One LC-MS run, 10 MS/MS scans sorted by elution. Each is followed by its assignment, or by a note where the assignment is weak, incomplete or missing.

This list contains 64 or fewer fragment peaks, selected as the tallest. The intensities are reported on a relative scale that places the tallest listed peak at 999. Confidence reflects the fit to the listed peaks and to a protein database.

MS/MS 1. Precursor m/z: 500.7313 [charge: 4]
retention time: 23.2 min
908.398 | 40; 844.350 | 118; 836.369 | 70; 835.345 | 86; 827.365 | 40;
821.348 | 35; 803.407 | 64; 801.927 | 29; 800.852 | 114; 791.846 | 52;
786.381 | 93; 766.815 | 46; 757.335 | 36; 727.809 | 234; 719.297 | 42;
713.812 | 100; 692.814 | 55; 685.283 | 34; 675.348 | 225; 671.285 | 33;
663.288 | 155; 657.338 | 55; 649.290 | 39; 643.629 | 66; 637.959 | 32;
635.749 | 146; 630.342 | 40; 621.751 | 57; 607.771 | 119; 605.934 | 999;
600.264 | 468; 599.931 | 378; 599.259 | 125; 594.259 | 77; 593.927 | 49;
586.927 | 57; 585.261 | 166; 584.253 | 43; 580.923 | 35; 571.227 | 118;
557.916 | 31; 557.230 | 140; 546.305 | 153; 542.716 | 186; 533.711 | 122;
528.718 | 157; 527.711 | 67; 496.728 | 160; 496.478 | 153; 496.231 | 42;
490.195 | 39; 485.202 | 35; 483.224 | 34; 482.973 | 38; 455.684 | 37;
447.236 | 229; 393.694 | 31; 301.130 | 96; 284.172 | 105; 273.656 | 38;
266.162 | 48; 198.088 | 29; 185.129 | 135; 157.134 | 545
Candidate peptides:
  AIGSASEGAQSSLQEVYHK, carrying a calcium ion in place of two protons (+37.947 Da) at an undetermined site: 0.90
Protein: Proteasome subunit alpha type-5 (PSMA5, P28066)
Labelled peaks: 284.172 (y2); 447.236 (y3); 546.305 (y4); 273.656 (y4++); 675.348 (y5); 803.407 (y6); 757.335 (y13++); 800.852 (y14++); 836.369 (y15++); 557.916 (y15+++); 586.927 (y16+++); 908.398 (y17++); 605.934 (y17+++); 643.629 (y18+++); 482.973 (y18++++); 185.129 (b2); 266.162 (y2-H2O); 657.338 (y5-H2O); 786.381 (y6-NH3); 393.694 (y6-NH3++); 791.846 (y14-H2O++); 827.365 (y15-H2O++); 157.134 (a2); 496.231 (precursor-H2O++++); 496.478 (precursor-NH3++++); 301.130 (YH internal); 483.224 (y18++++ isotope); 496.728 (precursor-NH3++++ isotope)

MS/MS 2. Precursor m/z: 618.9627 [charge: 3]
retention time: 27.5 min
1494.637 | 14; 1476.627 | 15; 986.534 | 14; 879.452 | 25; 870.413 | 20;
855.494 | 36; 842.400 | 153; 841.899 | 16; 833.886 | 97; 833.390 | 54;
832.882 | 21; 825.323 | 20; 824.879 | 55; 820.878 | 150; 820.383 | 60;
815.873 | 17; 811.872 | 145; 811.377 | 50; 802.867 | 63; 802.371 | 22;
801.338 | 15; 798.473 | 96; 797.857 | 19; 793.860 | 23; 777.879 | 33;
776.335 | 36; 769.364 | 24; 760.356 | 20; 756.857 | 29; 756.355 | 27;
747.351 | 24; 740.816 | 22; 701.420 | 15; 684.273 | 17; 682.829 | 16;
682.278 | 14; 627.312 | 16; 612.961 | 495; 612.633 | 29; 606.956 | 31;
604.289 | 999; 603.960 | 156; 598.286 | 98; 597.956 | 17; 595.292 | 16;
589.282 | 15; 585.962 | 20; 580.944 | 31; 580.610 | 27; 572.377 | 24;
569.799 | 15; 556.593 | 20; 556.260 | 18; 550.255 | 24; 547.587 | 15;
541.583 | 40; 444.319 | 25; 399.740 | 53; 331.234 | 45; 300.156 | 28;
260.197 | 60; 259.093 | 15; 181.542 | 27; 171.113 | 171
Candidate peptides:
  AVEEEDKMTPEQLAIK plus an aluminium ion in place of three protons (+23.958 Da), site not determined: 0.90
Protein: 26S proteasome non-ATPase regulatory subunit 14 (PSMD14, O00487)
Labelled peaks: 260.197 (y2); 331.234 (y3); 444.319 (y4); 572.377 (y5); 701.420 (y6); 798.473 (y7); 399.740 (y7++); 171.113 (b2); 300.156 (b3); 825.323 (b7); 769.364 (y13-H2O++); 833.886 (y14-H2O++); 612.961 (precursor-H2O+++)

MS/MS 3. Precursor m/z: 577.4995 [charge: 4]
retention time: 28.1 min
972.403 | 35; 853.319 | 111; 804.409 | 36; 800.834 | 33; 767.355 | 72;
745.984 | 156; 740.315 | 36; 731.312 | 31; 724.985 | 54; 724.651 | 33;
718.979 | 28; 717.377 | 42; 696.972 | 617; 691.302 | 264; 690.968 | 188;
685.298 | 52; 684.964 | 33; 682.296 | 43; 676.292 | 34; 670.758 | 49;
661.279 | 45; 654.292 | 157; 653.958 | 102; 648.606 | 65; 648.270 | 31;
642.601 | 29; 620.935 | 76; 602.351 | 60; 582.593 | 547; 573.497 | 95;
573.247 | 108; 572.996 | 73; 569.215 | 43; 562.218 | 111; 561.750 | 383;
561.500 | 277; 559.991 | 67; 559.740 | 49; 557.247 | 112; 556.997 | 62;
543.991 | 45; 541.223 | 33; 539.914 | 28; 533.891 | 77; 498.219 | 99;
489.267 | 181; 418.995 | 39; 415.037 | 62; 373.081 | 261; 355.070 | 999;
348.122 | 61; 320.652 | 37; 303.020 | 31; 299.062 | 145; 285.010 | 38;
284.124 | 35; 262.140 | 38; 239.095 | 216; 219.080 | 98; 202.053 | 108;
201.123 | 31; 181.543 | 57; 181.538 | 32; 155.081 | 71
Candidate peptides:
  AM[+15.9949]EVDERPTEQYSDIGGLDK with a calcium ion in place of two protons (+37.947 Da); the site is not settled: 0.90
Protein: 26S proteasome regulatory subunit 6A (PSMC3, P17980)
Labelled peaks: 262.140 (y2); 489.267 (y5); 602.351 (y6); 717.377 (y7); 804.409 (y8); 582.593 (y15+++); 620.935 (y16+++); 653.958 (y17+++); 696.972 (y18+++); 745.984 (y19+++); 559.740 (y19++++); 219.080 (b2); 348.122 (b3); 562.218 (b5); 670.758 (b11++); 853.319 (b14++); 155.081 (b2-CH4SO); 284.124 (b3-CH4SO); 498.219 (b5-CH4SO); 561.500 (precursor-CH4SO++++); 572.996 (precursor-H2O++++); 573.247 (precursor-NH3++++); 559.991 (y19++++ isotope); 561.750 (precursor-CH4SO++++ isotope); 573.497 (precursor-NH3++++ isotope); 654.292 (y17+++ isotope)

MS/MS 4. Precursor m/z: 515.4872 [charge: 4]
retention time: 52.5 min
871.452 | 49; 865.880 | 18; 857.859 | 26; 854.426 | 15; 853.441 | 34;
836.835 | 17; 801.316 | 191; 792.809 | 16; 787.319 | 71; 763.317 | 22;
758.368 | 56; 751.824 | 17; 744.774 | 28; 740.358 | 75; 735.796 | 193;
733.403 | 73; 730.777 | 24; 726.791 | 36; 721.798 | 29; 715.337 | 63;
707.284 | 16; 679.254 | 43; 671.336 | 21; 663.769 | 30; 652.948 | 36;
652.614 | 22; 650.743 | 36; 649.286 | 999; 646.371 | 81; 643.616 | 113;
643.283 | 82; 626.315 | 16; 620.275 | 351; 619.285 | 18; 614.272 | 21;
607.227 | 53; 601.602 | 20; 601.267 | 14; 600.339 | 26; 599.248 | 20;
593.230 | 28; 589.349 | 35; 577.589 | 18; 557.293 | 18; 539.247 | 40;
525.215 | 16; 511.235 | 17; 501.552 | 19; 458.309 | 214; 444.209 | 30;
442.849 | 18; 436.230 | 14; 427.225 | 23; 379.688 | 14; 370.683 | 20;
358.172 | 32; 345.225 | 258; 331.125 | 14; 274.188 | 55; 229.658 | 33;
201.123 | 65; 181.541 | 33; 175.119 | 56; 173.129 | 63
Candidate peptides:
  ISGADINSIC[+57.0215]QESGMLAVR with a calcium ion in place of two protons (+37.947 Da) (unlocalised): 0.90
Protein: 26S proteasome regulatory subunit 6B (PSMC4, P43686)
Labelled peaks: 175.119 (y1); 274.188 (y2); 345.225 (y3); 458.309 (y4); 229.658 (y4++); 589.349 (y5); 646.371 (y6); 733.403 (y7); 751.824 (y13++); 865.880 (y15++); 201.123 (b2); 444.209 (b5); 557.293 (b6); 671.336 (b7); 758.368 (b8); 871.452 (b9); 740.358 (b8-H2O); 853.441 (b9-H2O); 854.426 (b9-NH3); 173.129 (a2); 511.235 (precursor-NH3++++); 331.125 (SGAD internal)

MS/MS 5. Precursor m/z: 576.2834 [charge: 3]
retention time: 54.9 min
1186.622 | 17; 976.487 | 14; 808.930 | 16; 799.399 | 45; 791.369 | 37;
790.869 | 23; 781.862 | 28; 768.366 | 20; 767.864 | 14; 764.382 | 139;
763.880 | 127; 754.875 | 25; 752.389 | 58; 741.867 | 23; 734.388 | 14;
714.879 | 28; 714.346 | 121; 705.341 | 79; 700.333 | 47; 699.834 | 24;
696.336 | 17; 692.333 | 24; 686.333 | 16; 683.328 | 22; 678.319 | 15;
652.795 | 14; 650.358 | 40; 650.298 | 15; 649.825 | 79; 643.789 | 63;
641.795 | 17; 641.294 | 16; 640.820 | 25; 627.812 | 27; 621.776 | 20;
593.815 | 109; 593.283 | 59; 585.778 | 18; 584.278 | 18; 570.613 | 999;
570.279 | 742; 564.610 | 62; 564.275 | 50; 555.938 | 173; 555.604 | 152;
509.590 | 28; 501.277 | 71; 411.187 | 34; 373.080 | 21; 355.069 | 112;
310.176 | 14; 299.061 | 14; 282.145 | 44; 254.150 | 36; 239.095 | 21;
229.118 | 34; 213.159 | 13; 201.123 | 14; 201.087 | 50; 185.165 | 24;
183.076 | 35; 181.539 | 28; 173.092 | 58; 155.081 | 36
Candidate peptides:
  EAVELPLTHFELYK plus a calcium ion in place of two protons (+37.947 Da), site not determined: 0.90
Protein: 26S proteasome regulatory subunit 6B (PSMC4, P43686)
Labelled peaks: 310.176 (y2); 593.283 (y9++); 649.825 (y10++); 714.346 (y11++); 763.880 (y12++); 509.590 (y12+++); 799.399 (y13++); 201.087 (b2); 652.795 (b11++); 790.869 (b13++); 584.278 (y9-H2O++); 640.820 (y10-H2O++); 705.341 (y11-H2O++); 754.875 (y12-H2O++); 183.076 (b2-H2O); 282.145 (b3-H2O); 411.187 (b4-H2O); 643.789 (b11-H2O++); 700.333 (b12-H2O++); 781.862 (b13-H2O++); 173.092 (a2); 570.279 (precursor-H2O+++); 201.123 (VE-CO internal); 229.118 (VE internal); 570.613 (precursor-H2O+++ isotope); 764.382 (y12++ isotope); 791.369 (b13++ isotope)

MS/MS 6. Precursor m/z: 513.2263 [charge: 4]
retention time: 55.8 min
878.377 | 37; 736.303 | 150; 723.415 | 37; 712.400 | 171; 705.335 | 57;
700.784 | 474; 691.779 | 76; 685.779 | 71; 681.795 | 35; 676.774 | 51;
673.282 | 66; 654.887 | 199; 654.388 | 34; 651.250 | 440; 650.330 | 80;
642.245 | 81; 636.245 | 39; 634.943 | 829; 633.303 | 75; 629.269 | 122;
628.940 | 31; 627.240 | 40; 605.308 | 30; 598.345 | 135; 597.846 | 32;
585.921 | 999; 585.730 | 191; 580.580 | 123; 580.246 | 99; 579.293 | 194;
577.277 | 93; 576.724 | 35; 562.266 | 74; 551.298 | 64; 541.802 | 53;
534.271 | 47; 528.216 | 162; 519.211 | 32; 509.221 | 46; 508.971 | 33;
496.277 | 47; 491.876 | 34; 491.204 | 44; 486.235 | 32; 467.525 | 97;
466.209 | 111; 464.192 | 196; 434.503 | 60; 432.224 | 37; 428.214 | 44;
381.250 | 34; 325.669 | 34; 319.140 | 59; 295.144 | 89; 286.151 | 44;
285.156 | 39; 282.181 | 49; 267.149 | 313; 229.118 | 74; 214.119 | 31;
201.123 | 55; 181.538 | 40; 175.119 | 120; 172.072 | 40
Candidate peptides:
  FFGNLAVMDSPQQIC[+57.0215]ER, carrying a calcium ion in place of two protons (+37.947 Da) at an undetermined site: 0.90
Protein: 26S proteasome non-ATPase regulatory subunit 5 (PSMD5, Q16401)
Labelled peaks: 175.119 (y1); 464.192 (y3); 577.277 (y4); 705.335 (y5); 585.730 (y9++); 651.250 (y10++); 700.784 (y11++); 736.303 (y12++); 878.377 (y15++); 295.144 (b2); 466.209 (b4); 579.293 (b5); 650.330 (b6); 286.151 (y2-H2O); 576.724 (y9-H2O++); 642.245 (y10-H2O++); 691.779 (y11-H2O++); 562.266 (b5-NH3); 633.303 (b6-NH3); 267.149 (a2); 551.298 (a5); 508.971 (precursor-NH3++++); 172.072 (GN internal); 285.156 (GNL internal); 319.140 (FGN internal); 432.224 (FGNL internal); 509.221 (precursor-NH3++++ isotope)

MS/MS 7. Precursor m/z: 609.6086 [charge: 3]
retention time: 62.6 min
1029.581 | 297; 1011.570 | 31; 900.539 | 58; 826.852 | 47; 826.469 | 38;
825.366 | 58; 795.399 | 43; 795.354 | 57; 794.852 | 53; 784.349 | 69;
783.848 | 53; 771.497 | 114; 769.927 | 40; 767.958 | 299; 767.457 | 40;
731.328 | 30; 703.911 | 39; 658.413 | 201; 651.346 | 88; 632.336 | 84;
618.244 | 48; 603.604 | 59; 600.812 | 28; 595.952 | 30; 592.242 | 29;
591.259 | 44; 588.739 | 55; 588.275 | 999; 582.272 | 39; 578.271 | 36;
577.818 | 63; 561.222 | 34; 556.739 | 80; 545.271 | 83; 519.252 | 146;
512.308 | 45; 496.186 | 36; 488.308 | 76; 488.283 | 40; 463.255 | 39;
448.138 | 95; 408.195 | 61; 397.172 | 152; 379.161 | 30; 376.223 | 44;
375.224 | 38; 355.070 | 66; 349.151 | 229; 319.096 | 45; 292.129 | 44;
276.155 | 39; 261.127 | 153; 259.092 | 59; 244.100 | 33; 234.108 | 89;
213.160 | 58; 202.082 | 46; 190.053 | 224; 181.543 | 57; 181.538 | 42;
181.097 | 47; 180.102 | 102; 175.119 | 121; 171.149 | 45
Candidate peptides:
  LM[+15.9949]FNSPGFVEYVVDR and a calcium ion in place of two protons (+37.947 Da), position not fixed by the fragments: 0.40
Labelled peaks: 175.119 (y1); 488.283 (y4); 651.346 (y5); 783.848 (y13++); 261.127 (b2); 408.195 (b3); 545.271 (b5-CH4SO); 591.259 (b5-H2O); 592.242 (b5-NH3); 588.275 (precursor-CH4SO+++); 603.604 (precursor-H2O+++); 784.349 (y13++ isotope)

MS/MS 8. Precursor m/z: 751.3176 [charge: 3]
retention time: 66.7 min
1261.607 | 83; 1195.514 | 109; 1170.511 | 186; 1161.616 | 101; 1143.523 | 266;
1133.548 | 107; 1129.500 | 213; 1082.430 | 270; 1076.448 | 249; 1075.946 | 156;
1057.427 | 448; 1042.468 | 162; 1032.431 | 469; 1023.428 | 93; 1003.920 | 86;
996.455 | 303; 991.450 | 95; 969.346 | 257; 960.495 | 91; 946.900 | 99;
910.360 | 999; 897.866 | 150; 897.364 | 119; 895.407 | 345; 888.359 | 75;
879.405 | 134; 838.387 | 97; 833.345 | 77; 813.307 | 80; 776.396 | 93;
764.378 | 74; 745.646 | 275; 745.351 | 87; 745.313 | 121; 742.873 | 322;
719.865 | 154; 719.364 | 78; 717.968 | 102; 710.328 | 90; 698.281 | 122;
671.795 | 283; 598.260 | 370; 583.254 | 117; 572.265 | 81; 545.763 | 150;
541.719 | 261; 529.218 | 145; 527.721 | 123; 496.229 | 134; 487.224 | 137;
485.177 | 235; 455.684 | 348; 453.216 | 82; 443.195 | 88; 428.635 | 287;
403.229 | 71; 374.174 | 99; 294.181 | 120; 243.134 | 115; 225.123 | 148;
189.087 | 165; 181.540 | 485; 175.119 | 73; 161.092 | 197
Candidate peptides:
  TSGNVEDDLIIFPDDC[+57.0215]EFK, carrying a calcium ion in place of two protons (+37.947 Da) at an undetermined site: 0.90
Protein: Proteasomal ubiquitin receptor ADRM1 (ADRM1, Q16186)
Labelled peaks: 294.181 (y2); 583.254 (y4); 698.281 (y5); 813.307 (y6); 910.360 (y7); 455.684 (y7++); 1057.427 (y8); 529.218 (y8++); 1170.511 (y9); 897.364 (y14++); 946.900 (y15++); 1003.920 (y16++); 1032.431 (y17++); 1075.946 (y18++); 189.087 (b2); 969.346 (b9); 1082.430 (b10); 1195.514 (b11); 888.359 (y14-H2O++); 1023.428 (y17-H2O++); 161.092 (a2); 745.313 (precursor-H2O+++); 745.646 (precursor-NH3+++); 897.866 (y14++ isotope); 1076.448 (y18++ isotope)

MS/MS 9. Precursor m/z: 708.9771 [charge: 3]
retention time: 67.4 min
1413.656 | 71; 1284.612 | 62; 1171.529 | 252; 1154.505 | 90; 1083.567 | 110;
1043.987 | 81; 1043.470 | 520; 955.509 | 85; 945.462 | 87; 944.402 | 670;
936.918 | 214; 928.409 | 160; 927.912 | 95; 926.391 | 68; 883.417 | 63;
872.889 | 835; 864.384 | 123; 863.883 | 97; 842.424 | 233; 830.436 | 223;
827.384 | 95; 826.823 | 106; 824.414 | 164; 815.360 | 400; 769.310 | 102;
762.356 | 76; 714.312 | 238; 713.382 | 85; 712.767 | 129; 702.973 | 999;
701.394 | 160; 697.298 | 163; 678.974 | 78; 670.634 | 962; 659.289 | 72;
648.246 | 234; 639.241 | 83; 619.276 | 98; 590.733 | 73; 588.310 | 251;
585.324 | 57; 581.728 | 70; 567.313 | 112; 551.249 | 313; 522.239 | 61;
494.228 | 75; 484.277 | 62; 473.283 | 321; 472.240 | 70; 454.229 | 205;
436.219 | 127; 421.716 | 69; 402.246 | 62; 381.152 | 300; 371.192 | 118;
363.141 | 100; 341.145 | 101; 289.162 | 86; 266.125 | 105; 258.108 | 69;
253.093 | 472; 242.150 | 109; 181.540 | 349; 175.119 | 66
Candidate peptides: no confident match

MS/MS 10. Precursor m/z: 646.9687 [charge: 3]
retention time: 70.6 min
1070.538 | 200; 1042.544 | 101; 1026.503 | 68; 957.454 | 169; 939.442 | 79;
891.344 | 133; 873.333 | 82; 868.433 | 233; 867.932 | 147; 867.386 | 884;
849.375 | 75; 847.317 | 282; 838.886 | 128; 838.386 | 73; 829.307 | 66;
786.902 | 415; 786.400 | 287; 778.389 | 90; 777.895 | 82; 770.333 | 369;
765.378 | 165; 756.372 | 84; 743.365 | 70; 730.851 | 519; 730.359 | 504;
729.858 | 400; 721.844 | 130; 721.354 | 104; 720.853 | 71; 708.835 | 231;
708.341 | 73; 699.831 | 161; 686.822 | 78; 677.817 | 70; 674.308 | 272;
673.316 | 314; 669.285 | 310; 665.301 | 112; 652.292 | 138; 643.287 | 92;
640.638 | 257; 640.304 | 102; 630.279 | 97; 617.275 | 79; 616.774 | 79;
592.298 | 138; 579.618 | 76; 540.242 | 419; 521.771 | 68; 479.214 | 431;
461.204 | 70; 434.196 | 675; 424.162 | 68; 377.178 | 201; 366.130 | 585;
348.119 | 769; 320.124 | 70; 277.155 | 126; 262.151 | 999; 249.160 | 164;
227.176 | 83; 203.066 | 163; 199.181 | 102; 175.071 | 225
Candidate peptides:
  DSYLILETLPTEYDSR + an aluminium ion in place of three protons (+23.958 Da) (site open): 0.90
Protein: 26S proteasome regulatory subunit 6A (PSMC3, P17980)
Labelled peaks: 262.151 (y2); 377.178 (y3); 540.242 (y4); 669.285 (y5); 770.333 (y6); 867.386 (y7); 434.196 (y7++); 674.308 (y11++); 730.851 (y12++); 579.618 (y14+++); 203.066 (b2); 366.130 (b3); 479.214 (b4); 592.298 (b5); 849.375 (y7-H2O); 665.301 (y11-H2O++); 721.844 (y12-H2O++); 778.389 (y13-H2O++); 348.119 (b3-H2O); 461.204 (b4-H2O); 175.071 (a2); 199.181 (LI-CO internal); 227.176 (LI internal); 249.160 (YL-CO internal); 277.155 (YL internal)

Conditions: Organism of origin: Homo sapiens. Experimental condition: treatment: in situ SDA crosslinking with UV; fraction: SEC fraction 8. The proteins were cleaved with trypsin. The mass spectrometer was Orbitrap Eclipse.